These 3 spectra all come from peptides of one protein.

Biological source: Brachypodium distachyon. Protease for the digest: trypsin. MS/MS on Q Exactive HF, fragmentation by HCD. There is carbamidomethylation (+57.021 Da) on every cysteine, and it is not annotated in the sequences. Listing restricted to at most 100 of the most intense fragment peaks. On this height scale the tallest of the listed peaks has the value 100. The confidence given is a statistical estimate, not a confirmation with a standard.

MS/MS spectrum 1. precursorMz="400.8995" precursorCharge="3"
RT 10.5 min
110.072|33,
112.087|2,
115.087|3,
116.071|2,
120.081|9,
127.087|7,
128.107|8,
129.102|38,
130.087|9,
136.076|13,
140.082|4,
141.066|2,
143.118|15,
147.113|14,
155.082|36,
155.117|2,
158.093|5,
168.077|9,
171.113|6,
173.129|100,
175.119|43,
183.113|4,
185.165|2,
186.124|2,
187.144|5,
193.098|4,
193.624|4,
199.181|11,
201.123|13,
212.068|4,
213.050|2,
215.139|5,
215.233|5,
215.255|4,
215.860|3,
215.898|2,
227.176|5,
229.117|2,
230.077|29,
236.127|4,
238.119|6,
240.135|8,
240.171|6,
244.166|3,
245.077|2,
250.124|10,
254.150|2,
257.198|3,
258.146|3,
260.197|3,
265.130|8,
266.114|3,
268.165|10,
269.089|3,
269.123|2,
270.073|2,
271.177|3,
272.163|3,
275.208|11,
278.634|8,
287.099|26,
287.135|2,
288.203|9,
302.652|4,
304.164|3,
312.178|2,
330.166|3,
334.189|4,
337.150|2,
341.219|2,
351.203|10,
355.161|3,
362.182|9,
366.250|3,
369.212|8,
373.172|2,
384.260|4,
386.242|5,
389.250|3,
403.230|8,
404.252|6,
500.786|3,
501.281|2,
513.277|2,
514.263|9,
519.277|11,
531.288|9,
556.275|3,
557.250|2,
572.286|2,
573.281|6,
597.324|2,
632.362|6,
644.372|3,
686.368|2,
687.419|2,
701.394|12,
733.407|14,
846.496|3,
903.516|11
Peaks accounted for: 147.113 is y1+ +K, 275.208 is y2+ +K, 404.252 is y3+ +E, 519.277 is y4+ +D, 632.362 is y5+ +I, 733.407 is y6+ +T, 846.496 is y7+ +I, 903.516 is y8+ +G, 500.786 is y9++ +P, 201.123 is b2+ +SL, 129.102 is y1-H2O+, 130.087 is y1-NH3+, 257.198 is y2-H2O+, 386.242 is y3-H2O+, 193.624 is y3-H2O++, 183.113 is b2-H2O+, 173.129 is a2+, 254.150 is int(GIT-H2O), 268.165 is int(LPG), 272.163 is int(GIT), 330.166 is int(TID), 355.161 is int(DEK-H2O), 369.212 is int(PGIT), 373.172 is int(DEK), 597.324 is int(PGITID)
Proposed sequence: SLPGITIDEKK
Chance of being right: 0.99
Alternative assignments: none

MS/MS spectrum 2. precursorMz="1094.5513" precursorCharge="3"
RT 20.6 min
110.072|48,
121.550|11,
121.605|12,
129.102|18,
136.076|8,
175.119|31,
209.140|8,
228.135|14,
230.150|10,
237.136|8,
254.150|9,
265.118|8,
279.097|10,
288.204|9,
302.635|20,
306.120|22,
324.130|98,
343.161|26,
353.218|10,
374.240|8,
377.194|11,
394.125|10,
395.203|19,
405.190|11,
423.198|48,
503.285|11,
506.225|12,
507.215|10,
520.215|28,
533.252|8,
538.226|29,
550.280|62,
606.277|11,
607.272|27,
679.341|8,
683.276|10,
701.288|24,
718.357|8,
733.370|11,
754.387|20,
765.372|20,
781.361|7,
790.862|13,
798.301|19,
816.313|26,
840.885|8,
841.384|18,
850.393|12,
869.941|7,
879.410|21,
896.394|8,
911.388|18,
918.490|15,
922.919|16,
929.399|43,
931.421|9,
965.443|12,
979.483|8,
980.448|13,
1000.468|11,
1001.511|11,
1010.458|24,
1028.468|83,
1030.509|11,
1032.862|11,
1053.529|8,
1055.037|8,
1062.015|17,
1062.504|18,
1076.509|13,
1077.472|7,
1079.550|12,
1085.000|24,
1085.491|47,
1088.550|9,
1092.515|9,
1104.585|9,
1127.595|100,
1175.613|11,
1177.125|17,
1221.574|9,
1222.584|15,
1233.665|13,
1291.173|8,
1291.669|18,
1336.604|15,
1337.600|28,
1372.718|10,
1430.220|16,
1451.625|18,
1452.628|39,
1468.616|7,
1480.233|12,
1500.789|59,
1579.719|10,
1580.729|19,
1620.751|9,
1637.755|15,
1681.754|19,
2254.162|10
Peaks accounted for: 374.240 is y3+ +QVK, 503.285 is y4+ +E, 733.370 is y6+ +TE, 918.490 is y8+ +GK, 1104.585 is y10+ +SV, 1175.613 is y11+ +A, 1500.789 is y14+ +PEV, 869.941 is y16++ +TH, 2254.162 is y21+, 1127.595 is y21++, 1177.125 is y22++ +V, 1233.665 is y23++ +L, 1291.173 is y24++ +D, 1372.718 is y25++ +Y, 1430.220 is y26++ +D, 324.130 is b3+ +EGH, 423.198 is b4+ +V, 538.226 is b5+ +D, 701.288 is b6+ +Y, 816.313 is b7+ +D, 929.399 is b8+ +L, 1028.468 is b9+ +V, 129.102 is y1-H2O+, 306.120 is b3-H2O+, 405.190 is b4-H2O+, 520.215 is b5-H2O+, 683.276 is b6-H2O+, 798.301 is b7-H2O+, 911.388 is b8-H2O+, 1010.458 is b9-H2O+, 395.203 is a4+, 1000.468 is a9+, 1088.550 is precursor-H2O+++, 209.140 is int(HV-CO), 228.135 is int(QV), 230.150 is int(KT), 237.136 is int(HV), 254.150 is int(VPG), 265.118 is int(YT), 279.097 is int(DY), 353.218 is int(VPGV), 394.125 is int(DYD), 110.072 is Imm-H, 136.076 is Imm-Y, 1291.669 is y24++ 13C
Proposed sequence: EGHVDYDLVPGVVYTHPEVASVGKTEEQVK
Chance of being right: 0.99
Alternative assignments: none

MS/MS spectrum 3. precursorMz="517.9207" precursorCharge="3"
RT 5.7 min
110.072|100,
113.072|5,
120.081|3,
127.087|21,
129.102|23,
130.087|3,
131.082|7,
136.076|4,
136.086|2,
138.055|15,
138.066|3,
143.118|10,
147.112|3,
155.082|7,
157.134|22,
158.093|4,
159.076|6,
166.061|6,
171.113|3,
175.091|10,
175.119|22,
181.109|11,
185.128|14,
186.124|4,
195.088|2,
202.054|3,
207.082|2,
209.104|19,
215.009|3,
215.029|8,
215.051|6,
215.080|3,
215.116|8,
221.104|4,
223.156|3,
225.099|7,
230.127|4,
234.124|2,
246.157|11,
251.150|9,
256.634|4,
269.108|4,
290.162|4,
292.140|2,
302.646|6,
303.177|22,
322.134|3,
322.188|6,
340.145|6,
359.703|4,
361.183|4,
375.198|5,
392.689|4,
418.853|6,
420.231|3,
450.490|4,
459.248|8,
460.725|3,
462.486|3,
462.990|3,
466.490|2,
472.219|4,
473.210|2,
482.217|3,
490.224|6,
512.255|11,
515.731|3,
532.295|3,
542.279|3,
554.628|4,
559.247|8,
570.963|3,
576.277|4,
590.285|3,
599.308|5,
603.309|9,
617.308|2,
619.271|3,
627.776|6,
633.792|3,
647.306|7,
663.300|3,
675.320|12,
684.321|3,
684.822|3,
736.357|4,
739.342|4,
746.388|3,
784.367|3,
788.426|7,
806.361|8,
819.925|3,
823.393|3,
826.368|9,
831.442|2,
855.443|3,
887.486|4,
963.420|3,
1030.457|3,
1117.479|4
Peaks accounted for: 175.119 is y1+ +R, 246.157 is y2+ +A, 375.198 is y3+ +E, 512.255 is y4+ +H, 256.634 is y4++, 675.320 is y5+ +Y, 806.361 is y6+ +M, 472.219 is y7++ +H, 1030.457 is y8+ +S, 515.731 is y8++, 1117.479 is y9+ +S, 559.247 is y9++, 627.776 is y10++ +H, 418.853 is y10+++, 684.321 is y11++ +L, 185.128 is b2+ +AL, 746.388 is b7+, 158.093 is y1-NH3+, 619.271 is y10-NH3++, 157.134 is a2+, 110.072 is Imm-H, 136.076 is Imm-Y, 684.822 is y11++ 13C
Proposed sequence: ALLHSSHMYHEAR
Chance of being right: 0.99
Alternative assignments: none

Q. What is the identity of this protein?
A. Dihydrolipoyl dehydrogenase (LOC100823154, I1HF32).

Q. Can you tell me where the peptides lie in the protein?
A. ALLHSSHMYHEAR (88-100), SLPGITIDEKK (186-196), EGHVDYDLVPGVVYTHPEVASVGKTEEQVK (376-405).

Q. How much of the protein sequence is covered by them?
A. 11% coverage, from 54 of 503 residues.